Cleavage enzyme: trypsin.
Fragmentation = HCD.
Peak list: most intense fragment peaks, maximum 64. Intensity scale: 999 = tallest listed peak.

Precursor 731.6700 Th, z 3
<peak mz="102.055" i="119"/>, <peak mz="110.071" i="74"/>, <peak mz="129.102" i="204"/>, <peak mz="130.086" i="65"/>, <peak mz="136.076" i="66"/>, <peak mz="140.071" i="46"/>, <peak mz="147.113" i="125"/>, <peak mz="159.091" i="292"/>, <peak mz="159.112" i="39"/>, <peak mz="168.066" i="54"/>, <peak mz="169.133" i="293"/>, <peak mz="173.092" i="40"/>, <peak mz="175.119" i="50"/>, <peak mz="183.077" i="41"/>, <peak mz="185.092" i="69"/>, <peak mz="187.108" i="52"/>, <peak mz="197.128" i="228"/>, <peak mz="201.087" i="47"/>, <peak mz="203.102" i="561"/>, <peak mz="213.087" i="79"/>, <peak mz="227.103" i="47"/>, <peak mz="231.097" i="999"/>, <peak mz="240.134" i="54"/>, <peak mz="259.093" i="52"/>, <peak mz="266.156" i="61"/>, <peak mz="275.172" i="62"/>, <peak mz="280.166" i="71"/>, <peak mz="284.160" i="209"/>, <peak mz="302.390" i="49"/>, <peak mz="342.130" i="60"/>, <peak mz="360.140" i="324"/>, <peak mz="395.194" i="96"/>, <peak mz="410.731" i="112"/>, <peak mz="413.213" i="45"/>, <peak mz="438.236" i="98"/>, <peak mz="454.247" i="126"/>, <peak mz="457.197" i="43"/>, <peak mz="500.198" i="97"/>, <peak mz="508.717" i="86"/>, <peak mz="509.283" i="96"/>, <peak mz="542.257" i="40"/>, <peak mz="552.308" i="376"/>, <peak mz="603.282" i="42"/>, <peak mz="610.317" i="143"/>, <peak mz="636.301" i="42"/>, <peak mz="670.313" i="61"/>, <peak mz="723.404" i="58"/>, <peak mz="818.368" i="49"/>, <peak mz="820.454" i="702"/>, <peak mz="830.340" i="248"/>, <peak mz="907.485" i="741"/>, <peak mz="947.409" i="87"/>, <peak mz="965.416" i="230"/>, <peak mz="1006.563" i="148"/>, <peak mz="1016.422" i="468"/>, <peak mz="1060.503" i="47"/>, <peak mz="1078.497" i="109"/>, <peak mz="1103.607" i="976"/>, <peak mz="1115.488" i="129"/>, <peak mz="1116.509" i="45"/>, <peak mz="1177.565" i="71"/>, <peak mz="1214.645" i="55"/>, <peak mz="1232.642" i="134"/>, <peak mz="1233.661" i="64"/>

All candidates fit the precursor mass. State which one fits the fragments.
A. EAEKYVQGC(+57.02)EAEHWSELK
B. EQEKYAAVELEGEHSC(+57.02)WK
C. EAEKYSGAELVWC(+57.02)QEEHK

Choice C (EAEKYSGAELVWC(+57.02)QEEHK). Per candidate, the matched b and y ions number 2 for A, 1 for B and 12 for C.

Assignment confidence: high, 99%
Annotation:
a1+	102.055
imm(H)	110.071
y1-H2O+	129.102
y1-NH3+	130.086
imm(Y)	136.076
y1+	147.113
imm(W)	159.091
a2+	173.092
b2-H2O+	183.077
b2+	201.087
y2-H2O+	266.156
y3+	413.213
y7-NH3++	500.198
y7++	508.717
y4+	542.257
b5-H2O+	603.282
y5+	670.313
b8-H2O+	818.368
y6+	830.340
b9-H2O+	947.409
b9+	965.416
y7+	1016.422
b10-H2O+	1060.503
b10+	1078.497
y8+	1115.488
y8+ 13C	1116.509
b11+	1177.565
Likely co-fragmented peptide: TEEPVSPLTAYQK (2+), giving b2+ 231.097, y2+ 275.172, b3+ 360.140, y3+ 438.236, b4+ 457.197, y5+ 610.317, y6+ 723.404, y7+ 820.454, y8+ 907.485, y9+ 1006.563, y10+ 1103.607, y11+ 1232.642